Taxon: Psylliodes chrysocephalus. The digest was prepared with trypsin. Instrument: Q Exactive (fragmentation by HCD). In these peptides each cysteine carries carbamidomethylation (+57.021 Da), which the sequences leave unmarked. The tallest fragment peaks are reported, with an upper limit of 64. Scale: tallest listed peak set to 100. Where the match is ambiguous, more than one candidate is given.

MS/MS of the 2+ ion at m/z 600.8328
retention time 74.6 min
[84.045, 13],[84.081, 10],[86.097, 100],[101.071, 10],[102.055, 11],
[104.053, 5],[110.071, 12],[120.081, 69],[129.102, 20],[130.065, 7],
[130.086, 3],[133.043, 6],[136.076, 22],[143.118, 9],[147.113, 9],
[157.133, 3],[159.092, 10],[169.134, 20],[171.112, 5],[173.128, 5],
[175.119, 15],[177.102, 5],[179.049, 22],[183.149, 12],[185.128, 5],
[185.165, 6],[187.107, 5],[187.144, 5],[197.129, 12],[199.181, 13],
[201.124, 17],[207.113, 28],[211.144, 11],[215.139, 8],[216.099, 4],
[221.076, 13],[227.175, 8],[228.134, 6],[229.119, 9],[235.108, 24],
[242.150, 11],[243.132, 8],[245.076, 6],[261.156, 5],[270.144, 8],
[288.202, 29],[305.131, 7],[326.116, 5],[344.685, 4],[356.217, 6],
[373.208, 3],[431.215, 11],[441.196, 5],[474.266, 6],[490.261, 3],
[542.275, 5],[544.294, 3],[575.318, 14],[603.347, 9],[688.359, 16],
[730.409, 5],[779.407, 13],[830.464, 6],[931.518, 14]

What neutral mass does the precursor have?
1199.651 Da, the result of (m/z minus 1.00728) times 2.

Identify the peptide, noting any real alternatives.
[+42.0106]-AGVTNILESVR
Confidence: confident

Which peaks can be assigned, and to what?
84.045: imm E-H2O, 86.097: imm L/I, 102.055: imm E, 175.119: y(1), 242.150: a(3), 270.144: b(3), 356.217: int ILE, 490.261: y(4), 603.347: y(5), 830.464: y(7), 931.518: y(8)

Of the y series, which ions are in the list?
y1, y4, y5, y7 and y8.

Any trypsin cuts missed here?
Zero missed sites.

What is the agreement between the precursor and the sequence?
Referenced to the computed m/z of 600.8328, the error is 0.0 ppm.

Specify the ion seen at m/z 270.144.
At m/z 270.144: b(3), corresponding to the first 3 residues (AGV), charge 1+.